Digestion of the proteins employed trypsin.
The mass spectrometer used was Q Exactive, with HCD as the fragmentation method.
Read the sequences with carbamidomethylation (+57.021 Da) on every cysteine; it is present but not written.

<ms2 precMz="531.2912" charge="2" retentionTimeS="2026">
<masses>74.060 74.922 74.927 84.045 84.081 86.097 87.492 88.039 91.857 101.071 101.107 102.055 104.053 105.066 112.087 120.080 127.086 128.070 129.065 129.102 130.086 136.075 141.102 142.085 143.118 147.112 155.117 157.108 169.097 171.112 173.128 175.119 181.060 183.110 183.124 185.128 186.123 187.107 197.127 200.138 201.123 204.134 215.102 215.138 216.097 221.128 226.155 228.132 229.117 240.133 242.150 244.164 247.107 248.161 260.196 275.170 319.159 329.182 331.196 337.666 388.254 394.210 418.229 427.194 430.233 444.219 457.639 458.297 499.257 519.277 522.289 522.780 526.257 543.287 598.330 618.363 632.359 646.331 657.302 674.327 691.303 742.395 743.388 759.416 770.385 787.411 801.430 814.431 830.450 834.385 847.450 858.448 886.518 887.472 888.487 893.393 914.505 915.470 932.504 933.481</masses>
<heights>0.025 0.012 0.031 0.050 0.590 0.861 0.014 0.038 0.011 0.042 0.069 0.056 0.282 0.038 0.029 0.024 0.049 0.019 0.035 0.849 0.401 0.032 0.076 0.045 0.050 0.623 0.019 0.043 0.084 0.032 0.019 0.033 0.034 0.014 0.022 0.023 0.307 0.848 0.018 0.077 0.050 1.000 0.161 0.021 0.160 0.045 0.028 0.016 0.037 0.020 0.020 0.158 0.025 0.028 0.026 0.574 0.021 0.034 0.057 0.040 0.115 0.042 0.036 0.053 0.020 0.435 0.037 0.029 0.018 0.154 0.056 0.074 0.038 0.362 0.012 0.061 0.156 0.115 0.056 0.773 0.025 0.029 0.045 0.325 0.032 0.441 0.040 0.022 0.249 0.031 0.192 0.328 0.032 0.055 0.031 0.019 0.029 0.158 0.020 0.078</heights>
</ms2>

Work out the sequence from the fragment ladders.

The 2+ precursor ion, m/z 531.2912, has neutral mass 1060.568 Da.

The y ladder begins at 19.018 (water plus a proton) and is read from the C-terminus:
y1 147.112: +128.094 = K
y2 204.134: +57.022 = G
y3 275.170: +71.036 = A
y4 388.254: +113.084 = L/I
y6 618.363: +230.109 = maybe E + T, or M + V; order not shown
Final y -> MH+: 443.21 = a gap (residues unknown)

From the N-terminus, the b series, with one proton (1.007) as its origin:
b(n) 444.219: +443.212 = a gap (residues unknown)
b(n) 543.287: +99.068 = V
b(n) 674.327: +131.040 = M
b(n) 787.411: +113.084 = L/I
b(n) 858.448: +71.037 = A
b(n) 915.470: +57.022 = G
Difference between MH+ less water and the last b ion: 128.09 = K

Sequence with mass gaps: [gap 443.212]VMLAGK. L is written for L/I.

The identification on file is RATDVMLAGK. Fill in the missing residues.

The gap of 443.212 is RATD, calculated 443.213.
Peptide mass: 1060.570 Da (calculated).

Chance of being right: 99%
Fragment ions:
m/z 74.060: immonium T
m/z 84.081: immonium K-NH3
m/z 86.097: immonium L/I
m/z 88.039: immonium D
m/z 101.071: int. AG-CO
m/z 101.107: immonium K
m/z 104.053: immonium M
m/z 112.087: immonium R-NH3
m/z 129.065: int. AG
m/z 129.102: y1-H2O+
m/z 130.086: y1-NH3+
m/z 147.112: y1+
m/z 185.128: int. LA
m/z 186.123: y2-H2O+
m/z 187.107: y2-NH3+
m/z 204.134: y2+
m/z 215.102: int. DV
m/z 242.150: int. LAG
m/z 275.170: y3+
m/z 337.666: b6++
m/z 388.254: y4+
m/z 394.210: b7++
m/z 427.194: b4-NH3+
m/z 444.219: b4+
m/z 522.289: prec-H2O++
m/z 522.780: prec-NH3++
m/z 526.257: b5-NH3+
m/z 543.287: b5+
m/z 618.363: y6+
m/z 646.331: a6+
m/z 657.302: b6-NH3+
m/z 674.327: b6+
m/z 759.416: a7+
m/z 770.385: b7-NH3+
m/z 787.411: b7+
m/z 830.450: a8+
m/z 858.448: b8+
m/z 887.472: y9-H2O+
m/z 915.470: b9+